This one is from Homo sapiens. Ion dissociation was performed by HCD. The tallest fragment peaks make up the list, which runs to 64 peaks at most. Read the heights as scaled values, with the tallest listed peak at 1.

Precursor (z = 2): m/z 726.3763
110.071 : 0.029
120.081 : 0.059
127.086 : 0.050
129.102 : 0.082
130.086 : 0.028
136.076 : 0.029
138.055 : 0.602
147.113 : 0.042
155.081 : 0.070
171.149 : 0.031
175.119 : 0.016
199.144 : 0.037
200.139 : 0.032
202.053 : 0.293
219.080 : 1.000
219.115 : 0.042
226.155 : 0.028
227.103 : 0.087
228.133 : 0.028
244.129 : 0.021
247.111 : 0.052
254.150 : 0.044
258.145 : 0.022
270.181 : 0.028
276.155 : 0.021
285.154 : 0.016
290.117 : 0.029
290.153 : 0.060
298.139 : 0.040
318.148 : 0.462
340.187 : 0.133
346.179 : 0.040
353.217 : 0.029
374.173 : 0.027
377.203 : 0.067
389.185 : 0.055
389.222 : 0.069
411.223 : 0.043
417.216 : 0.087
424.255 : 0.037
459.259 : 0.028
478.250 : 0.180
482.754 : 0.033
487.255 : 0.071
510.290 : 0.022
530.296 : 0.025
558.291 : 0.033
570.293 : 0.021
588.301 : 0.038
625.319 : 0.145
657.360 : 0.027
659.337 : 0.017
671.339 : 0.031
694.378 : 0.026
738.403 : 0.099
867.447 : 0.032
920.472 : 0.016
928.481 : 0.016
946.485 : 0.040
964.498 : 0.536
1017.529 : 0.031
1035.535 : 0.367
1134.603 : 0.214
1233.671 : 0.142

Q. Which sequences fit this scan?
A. AM(+15.99)VVAPELFTTEK
Confidence: 99%
Not ruled out: none in contention

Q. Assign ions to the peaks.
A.
120.081 → imm. F
129.102 → y1-H2O
130.086 → y1-NH3
147.113 → y1
155.081 → b2-CH4SO
171.149 → int. VV-CO
199.144 → int. VV
219.080 → b2
219.115 → int. M(+15.99)V-CO
227.103 → int. PE
247.111 → int. M(+15.99)V
254.150 → b3-CH4SO
258.145 → y2-H2O
270.181 → int. VVA
276.155 → y2
290.153 → a3
298.139 → int. APE
318.148 → b3
340.187 → int. PEL
346.179 → int. M(+15.99)VV
353.217 → b4-CH4SO
377.203 → y3
389.222 → a4
411.223 → int. APEL
417.216 → b4
424.255 → b5-CH4SO
478.250 → y4
482.754 → y8++
487.255 → int. PELF
588.301 → int. PELFT
625.319 → y5
694.378 → prec-CH4SO++
738.403 → y6
867.447 → y7
946.485 → y8-H2O
964.498 → y8
1017.529 → y9-H2O
1035.535 → y9
1134.603 → y10
1233.671 → y11

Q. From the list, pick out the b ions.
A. b2, b3 and b4.